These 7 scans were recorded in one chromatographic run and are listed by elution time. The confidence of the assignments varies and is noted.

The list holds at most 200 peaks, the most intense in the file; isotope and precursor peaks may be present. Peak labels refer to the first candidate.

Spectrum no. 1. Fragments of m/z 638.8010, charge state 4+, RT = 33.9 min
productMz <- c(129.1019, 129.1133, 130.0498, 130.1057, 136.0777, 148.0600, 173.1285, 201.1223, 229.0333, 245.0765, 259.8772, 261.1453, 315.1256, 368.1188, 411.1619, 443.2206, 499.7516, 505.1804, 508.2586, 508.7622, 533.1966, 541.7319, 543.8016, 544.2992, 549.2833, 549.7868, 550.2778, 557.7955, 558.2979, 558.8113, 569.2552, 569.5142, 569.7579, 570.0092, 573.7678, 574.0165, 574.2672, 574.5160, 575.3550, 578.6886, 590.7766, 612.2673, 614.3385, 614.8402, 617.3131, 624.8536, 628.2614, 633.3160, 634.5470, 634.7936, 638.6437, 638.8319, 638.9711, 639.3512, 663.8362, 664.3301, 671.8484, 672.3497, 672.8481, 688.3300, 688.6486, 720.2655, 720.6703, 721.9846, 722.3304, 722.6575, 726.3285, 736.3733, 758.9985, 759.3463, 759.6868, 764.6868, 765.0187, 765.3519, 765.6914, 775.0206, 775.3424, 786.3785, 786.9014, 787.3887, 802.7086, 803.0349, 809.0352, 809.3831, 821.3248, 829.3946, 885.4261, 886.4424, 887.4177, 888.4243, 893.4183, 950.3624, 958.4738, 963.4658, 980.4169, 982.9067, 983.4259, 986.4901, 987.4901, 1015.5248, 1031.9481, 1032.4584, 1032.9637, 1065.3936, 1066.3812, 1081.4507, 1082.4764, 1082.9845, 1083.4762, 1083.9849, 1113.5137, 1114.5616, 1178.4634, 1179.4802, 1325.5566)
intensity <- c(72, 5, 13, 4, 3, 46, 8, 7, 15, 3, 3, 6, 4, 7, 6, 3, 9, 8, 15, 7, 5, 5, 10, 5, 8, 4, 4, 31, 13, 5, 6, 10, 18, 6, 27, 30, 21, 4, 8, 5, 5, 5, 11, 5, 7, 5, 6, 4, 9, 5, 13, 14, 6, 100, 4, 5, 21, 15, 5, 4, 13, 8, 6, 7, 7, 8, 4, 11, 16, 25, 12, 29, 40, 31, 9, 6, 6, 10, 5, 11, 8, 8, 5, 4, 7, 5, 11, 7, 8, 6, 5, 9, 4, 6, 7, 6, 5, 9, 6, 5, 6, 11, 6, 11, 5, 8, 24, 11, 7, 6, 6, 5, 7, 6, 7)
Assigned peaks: 148.0600 [y1], 261.1453 [y2], 628.2614 [y5], 980.4169 [y8], 1081.4507 [y9], 775.0206 [y20^3], 1015.5248 [b9], 508.2586 [b9^2], 557.7955 [b10^2], 614.3385 [b11^2], 671.8484 [b12^2], 736.3733 [b13^2], 786.9014 [b14^2], 764.6868 [b20^3], 130.0498 [y1-H2O], 499.7516 [b9-NH3^2], 549.2833 [b10-NH3^2], 885.4261 [b16-H2O^2], 634.5470 [prec-NH3^4], 368.1188 [int HDD], 505.1804 [int HHDD], 129.1133 [imm R], 508.7622 [b9^2 M+1], 549.7868 [b10-NH3^2 M+1], 558.2979 [b10^2 M+1], 614.8402 [b11^2 M+1], 634.7936 [prec-NH3^4 M+1], 672.3497 [b12^2 M+1], 672.8481 [b12^2 M+2], 765.0187 [b20^3 M+1], 765.3519 [b20^3 M+2], 765.6914 [b20^3 M+3]
Peptide call: KTVETRDGQVIN[Deamidated]ETSQHHDDLE
Estimated probability: 0.90
Mods: deamidation on N12; Mass error: -1.5 ppm; Bond coverage: 10 of 21; Organism: Homo sapiens

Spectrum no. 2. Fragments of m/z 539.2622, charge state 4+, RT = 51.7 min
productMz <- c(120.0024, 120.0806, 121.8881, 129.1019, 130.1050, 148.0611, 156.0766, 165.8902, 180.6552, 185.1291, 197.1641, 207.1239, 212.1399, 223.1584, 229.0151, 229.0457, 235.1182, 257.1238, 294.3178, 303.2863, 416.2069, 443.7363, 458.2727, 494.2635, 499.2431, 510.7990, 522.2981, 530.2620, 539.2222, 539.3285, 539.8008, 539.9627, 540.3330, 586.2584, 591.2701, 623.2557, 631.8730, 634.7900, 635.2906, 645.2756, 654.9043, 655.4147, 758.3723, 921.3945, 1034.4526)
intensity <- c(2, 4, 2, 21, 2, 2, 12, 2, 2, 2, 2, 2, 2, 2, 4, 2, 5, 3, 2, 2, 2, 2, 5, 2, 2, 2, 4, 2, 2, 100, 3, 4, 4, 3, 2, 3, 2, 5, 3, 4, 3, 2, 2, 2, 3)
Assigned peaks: 156.0766 [y1], 257.1238 [y2], 499.2431 [y4], 921.3945 [y7], 1034.4526 [y8], 586.2584 [y9^2], 634.7900 [y10^2], 443.7363 [b8^2], 623.2557 [int PHLC[Carbamidomethyl]D], 120.0806 [imm F], 635.2906 [y10^2 M+1]
Peptide call: KLATDKNDPHLC[Carbamidomethyl]DFIETH
Estimated probability: 0.90
Mods: carbamidomethylation on C12; Mass error: -0.7 ppm; Bond coverage: 7 of 17; Organism: Homo sapiens; Peptide ends: one end was not made by the enzyme

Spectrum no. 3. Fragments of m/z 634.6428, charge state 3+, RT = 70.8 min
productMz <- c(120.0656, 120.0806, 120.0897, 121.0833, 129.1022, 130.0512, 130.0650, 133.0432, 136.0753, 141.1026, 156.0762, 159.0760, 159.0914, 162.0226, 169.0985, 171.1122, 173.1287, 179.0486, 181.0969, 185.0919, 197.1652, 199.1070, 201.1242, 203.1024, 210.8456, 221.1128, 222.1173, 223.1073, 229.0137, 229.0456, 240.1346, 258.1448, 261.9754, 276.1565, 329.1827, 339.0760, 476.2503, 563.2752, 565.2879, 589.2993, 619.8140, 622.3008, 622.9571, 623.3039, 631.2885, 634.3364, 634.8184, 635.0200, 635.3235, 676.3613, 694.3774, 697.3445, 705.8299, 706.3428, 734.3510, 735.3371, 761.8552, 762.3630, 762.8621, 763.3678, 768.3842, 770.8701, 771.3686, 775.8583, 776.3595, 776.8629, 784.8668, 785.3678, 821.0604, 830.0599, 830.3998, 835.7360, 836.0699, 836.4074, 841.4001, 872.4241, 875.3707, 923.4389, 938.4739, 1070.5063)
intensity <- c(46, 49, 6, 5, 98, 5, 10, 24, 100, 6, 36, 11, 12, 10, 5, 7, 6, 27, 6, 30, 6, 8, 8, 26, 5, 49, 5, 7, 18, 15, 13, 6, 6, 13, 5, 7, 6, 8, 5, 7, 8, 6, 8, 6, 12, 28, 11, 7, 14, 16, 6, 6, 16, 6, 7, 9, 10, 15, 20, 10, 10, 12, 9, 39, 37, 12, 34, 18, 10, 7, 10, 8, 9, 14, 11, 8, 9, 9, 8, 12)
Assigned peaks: 120.0656 [y1], 221.1128 [y2], 258.1448 [b2], 329.1827 [b3], 476.2503 [b4], 563.2752 [b5], 676.3613 [b6], 938.4739 [b8], 619.8140 [b11^2], 705.8299 [b12^2], 734.3510 [b13^2], 784.8668 [b14^2], 841.4001 [b15^2], 203.1024 [y2-H2O], 240.1346 [b2-H2O], 775.8583 [b14-H2O^2], 120.0806 [imm F], 121.0833 [imm F M+1], 222.1173 [y2 M+1], 776.3595 [b14-H2O^2 M+1], 776.8629 [b14-H2O^2 M+2], 785.3678 [b14^2 M+1]
Peptide call: KEAFSLFDKDGD[Carbamidomethyl]GTITT
Estimated probability: 0.25
Runners-up: KEAFSLFDK[Carbamidomethyl]DGDGTITT 0.20; KEAFSLFDKD[Carbamidomethyl]GDGTITT 0.20
Same sequence; the site is what is uncertain.

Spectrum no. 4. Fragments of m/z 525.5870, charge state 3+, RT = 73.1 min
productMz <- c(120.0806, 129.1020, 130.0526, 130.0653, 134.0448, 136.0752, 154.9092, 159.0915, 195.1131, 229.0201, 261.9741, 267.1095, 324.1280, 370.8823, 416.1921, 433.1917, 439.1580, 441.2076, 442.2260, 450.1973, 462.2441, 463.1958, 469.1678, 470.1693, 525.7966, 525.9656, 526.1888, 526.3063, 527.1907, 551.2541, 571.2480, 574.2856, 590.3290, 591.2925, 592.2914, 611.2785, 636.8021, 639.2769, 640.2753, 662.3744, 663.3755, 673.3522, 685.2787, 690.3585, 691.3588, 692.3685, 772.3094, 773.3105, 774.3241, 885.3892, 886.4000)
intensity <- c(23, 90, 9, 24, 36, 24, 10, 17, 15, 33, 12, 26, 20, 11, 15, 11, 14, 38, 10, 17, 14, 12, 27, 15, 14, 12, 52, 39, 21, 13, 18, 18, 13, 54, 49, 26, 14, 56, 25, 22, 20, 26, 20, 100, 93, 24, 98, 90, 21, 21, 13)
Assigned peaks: 134.0448 [y1], 441.2076 [y4], 685.2787 [y6], 772.3094 [y7], 885.3892 [y8], 462.2441 [b3], 591.2925 [b4], 690.3585 [b5], 267.1095 [int EH], 324.1280 [int EHG], 439.1580 [int DEHG], 463.1958 [int FWE], 469.1678 [int SDEH], 120.0806 [imm F], 159.0915 [imm W], 470.1693 [int SDEH M+1], 773.3105 [y7 M+1], 886.4000 [y8 M+1]
Peptide call: KFWEVISDEHGID
Estimated probability: 0.99
Mods: none; Mass error: -1.3 ppm; Bond coverage: 7 of 12; Peptide ends: one end was not made by the enzyme

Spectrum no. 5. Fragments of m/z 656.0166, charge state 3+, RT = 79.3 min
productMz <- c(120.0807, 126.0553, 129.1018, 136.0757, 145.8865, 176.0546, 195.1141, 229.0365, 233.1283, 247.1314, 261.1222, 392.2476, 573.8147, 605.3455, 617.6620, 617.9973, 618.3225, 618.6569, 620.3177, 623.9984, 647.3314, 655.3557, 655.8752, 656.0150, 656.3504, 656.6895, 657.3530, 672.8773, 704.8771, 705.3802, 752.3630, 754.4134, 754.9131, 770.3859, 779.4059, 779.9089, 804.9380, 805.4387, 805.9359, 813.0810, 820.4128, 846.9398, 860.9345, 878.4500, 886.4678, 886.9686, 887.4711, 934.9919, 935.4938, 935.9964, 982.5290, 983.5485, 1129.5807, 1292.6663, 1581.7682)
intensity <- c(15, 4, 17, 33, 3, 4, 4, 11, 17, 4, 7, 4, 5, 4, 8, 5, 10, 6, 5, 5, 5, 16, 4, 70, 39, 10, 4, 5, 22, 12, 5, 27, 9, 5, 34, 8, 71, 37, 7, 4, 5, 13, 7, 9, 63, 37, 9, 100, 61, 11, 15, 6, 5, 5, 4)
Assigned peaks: 647.3314 [y6], 573.8147 [y10^2], 704.8771 [y12^2], 754.4134 [y13^2], 804.9380 [y14^2], 886.4678 [y15^2], 934.9919 [y16^2], 195.1141 [b2], 820.4128 [b7], 846.9398 [b14^2], 982.5290 [y9-NH3], 1129.5807 [y10-NH3], 1292.6663 [y11-NH3], 656.0150 [prec^3], 233.1283 [int PY-CO], 261.1222 [int PY], 120.0807 [imm F], 136.0757 [imm Y], 656.3504 [prec^3 M+1], 656.6895 [prec^3 M+2], 705.3802 [y12^2 M+1], 754.9131 [y13^2 M+1], 805.4387 [y14^2 M+1], 805.9359 [y14^2 M+2], 886.9686 [y15^2 M+1], 887.4711 [y15^2 M+2], 935.4938 [y16^2 M+1], 935.9964 [y16^2 M+2]
Peptide call: PPYTVVYFPVRGRC[Carbamidomethyl]AAL
Estimated probability: 0.99
Mods: carbamidomethylation on C14; Mass error: -0.8 ppm; Bond coverage: 8 of 16; Organism: Homo sapiens; Peptide ends: one end was not made by the enzyme

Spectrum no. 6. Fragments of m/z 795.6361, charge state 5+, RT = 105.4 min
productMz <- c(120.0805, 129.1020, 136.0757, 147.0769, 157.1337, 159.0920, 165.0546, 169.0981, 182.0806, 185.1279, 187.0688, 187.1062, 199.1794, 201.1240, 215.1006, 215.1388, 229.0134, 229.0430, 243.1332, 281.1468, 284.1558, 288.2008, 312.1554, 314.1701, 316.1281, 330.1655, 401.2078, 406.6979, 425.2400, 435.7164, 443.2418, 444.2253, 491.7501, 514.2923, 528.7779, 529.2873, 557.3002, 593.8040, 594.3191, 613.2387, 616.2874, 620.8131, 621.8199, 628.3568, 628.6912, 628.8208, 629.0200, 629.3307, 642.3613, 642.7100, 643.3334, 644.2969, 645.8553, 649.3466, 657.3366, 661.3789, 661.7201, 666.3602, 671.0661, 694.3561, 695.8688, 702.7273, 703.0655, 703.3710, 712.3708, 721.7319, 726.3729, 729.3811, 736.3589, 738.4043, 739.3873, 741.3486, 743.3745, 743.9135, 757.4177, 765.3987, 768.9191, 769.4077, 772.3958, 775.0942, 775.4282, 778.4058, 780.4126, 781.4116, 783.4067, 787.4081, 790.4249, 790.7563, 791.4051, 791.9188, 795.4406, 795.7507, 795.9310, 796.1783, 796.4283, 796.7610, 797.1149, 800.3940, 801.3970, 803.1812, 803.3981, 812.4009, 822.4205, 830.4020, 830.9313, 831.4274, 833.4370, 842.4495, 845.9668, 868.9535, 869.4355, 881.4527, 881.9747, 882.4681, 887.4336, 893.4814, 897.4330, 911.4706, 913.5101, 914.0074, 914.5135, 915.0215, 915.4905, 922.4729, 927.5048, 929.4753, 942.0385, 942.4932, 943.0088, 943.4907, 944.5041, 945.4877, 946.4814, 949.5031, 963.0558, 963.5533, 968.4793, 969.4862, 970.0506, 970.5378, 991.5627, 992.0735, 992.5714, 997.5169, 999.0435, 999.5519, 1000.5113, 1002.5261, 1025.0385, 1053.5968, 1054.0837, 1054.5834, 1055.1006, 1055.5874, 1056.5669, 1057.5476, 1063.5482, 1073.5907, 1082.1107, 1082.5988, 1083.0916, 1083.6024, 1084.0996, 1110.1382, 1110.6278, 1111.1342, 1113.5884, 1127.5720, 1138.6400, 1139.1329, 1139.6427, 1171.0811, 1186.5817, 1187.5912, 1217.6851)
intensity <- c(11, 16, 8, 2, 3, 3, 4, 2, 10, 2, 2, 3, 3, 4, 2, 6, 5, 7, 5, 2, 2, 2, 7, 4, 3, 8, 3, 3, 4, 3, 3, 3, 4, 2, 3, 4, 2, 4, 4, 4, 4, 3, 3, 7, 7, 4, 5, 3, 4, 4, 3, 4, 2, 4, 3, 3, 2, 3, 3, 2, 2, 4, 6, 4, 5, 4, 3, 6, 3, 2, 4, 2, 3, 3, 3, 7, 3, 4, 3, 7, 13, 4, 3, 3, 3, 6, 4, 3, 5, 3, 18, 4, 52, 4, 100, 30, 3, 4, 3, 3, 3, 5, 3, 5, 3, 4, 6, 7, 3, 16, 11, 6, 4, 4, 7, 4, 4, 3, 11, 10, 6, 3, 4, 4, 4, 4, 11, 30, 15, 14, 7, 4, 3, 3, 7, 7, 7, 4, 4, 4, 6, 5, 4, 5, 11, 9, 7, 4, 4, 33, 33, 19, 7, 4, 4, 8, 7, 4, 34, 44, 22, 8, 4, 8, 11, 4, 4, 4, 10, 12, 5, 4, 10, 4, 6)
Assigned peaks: no assignments
Peptide call: no reliable match

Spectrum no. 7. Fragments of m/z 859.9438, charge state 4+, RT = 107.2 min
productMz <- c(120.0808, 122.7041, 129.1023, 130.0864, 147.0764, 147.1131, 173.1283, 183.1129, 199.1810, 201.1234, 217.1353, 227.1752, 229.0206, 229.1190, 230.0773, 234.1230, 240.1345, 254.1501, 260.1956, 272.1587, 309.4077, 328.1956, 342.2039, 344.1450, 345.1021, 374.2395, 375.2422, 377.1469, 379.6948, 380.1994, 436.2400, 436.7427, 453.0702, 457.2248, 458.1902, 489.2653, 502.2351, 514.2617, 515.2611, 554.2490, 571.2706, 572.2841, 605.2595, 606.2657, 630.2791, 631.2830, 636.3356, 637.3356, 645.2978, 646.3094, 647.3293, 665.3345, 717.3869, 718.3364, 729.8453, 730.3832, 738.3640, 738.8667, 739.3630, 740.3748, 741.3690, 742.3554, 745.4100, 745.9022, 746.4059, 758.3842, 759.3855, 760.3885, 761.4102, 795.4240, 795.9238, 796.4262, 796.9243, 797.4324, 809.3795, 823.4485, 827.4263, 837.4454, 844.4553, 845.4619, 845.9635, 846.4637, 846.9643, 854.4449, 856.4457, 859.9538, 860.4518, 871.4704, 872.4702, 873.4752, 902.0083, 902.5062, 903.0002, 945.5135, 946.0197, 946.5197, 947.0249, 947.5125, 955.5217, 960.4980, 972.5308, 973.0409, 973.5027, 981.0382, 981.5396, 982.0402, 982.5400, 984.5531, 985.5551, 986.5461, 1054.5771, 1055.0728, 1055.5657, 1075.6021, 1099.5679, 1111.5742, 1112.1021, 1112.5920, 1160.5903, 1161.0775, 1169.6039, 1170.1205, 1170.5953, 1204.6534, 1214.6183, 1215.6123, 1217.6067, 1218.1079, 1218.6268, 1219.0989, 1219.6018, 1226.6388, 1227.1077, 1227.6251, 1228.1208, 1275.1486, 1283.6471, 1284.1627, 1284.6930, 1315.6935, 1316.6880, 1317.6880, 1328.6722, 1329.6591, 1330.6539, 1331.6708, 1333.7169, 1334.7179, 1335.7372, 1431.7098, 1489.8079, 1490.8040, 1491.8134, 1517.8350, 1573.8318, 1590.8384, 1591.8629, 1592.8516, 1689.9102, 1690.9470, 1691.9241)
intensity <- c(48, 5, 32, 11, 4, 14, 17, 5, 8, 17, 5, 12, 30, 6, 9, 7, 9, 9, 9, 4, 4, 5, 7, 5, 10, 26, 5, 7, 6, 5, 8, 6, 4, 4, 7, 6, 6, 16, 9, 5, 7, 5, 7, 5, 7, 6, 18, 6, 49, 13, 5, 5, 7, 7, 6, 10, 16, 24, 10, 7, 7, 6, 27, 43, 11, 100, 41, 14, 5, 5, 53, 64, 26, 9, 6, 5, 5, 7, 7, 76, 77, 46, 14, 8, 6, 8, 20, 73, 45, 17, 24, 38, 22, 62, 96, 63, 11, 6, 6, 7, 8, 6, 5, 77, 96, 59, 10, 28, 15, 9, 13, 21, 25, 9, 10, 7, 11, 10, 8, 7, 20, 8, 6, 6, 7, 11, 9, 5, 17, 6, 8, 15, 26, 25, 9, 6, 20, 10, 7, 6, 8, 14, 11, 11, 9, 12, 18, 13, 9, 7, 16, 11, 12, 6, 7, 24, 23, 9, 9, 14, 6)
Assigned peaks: 147.1131 [y1], 260.1956 [y2], 374.2395 [y3], 489.2653 [y4], 636.3356 [y5], 1204.6534 [y10], 1333.7169 [y11], 1489.8079 [y13], 745.4100 [y13^2], 1590.8384 [y14], 795.9238 [y14^2], 1689.9102 [y15], 845.4619 [y15^2], 902.0083 [y16^2], 945.5135 [y17^2], 981.0382 [y18^2], 1054.5771 [y19^2], 1112.1021 [y20^2], 1169.6039 [y21^2], 1227.1077 [y22^2], 1283.6471 [y23^2], 328.1956 [b3], 514.2617 [b5], 645.2978 [b6], 758.3842 [b7], 379.6948 [b7^2], 871.4704 [b8], 436.2400 [b8^2], 984.5531 [b9], 1099.5679 [b10], 1214.6183 [b11], 1329.6591 [b12], 738.8667 [b13^2], 129.1023 [y1-H2O], 130.0864 [y1-NH3], 1315.6935 [y11-H2O], 1316.6880 [y11-NH3], 1573.8318 [y14-NH3], 972.5308 [y18-NH3^2], 1160.5903 [y21-H2O^2], 1161.0775 [y21-NH3^2], 1275.1486 [y23-NH3^2], 1331.6708 [y24-NH3^2], 240.1345 [b2-NH3], 120.0808 [b2-H2O^2], 741.3690 [b7-NH3], 854.4449 [b8-NH3], 729.8453 [b13-H2O^2], 809.3795 [b15-NH3^2], 173.1283 [int SI-CO], 183.1129 [int SI-H2O], 199.1810 [int IL-CO], 201.1234 [int SI], 227.1752 [int IL], 229.1190 [int LD], 230.0773 [int DN], 254.1501 [int ASI-H2O], 272.1587 [int ASI], 342.2039 [int LLD], 344.1450 [int LDD], 377.1469 [int FDN], 375.2422 [y3 M+1], 380.1994 [b7^2 M+1], 436.7427 [b8^2 M+1], 515.2611 [b5 M+1], 637.3356 [y5 M+1], 739.3630 [b13^2 M+1], 759.3855 [b7 M+1], 760.3885 [b7 M+2], 796.4262 [y14^2 M+1], 796.9243 [y14^2 M+2], 797.4324 [y14^2 M+3], 845.9635 [y15^2 M+1], 846.4637 [y15^2 M+2], 846.9643 [y15^2 M+3], 872.4702 [b8 M+1], 873.4752 [b8 M+2], 902.5062 [y16^2 M+1], 903.0002 [y16^2 M+2], 946.0197 [y17^2 M+1], 946.5197 [y17^2 M+2], 947.0249 [y17^2 M+3], 973.0409 [y18-NH3^2 M+1], 981.5396 [y18^2 M+1], 982.0402 [y18^2 M+2], 982.5400 [y18^2 M+3], 985.5551 [b9 M+1], 1055.0728 [y19^2 M+1], 1055.5657 [y19^2 M+2], 1330.6539 [b12 M+1], 1334.7179 [y11 M+1], 1490.8040 [y13 M+1], 1491.8134 [y13 M+2]
Peptide call: KQAADMILLDDN[Deamidated]FASIVTGVEEGRLIFDNLK
Estimated probability: 0.90
Mods: deamidation on N12; Mass error: -3.9 ppm; Bond coverage: 22 of 30

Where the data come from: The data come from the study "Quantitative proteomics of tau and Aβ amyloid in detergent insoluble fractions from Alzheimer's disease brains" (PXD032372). Taxon: Homo sapiens. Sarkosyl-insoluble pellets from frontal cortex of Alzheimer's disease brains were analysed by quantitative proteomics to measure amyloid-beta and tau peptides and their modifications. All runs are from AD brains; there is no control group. Sample details: material: frontal cortex; clinical group: Alzheimer's disease. The protease here was Lys-N. These are HCD spectra acquired on Orbitrap Eclipse.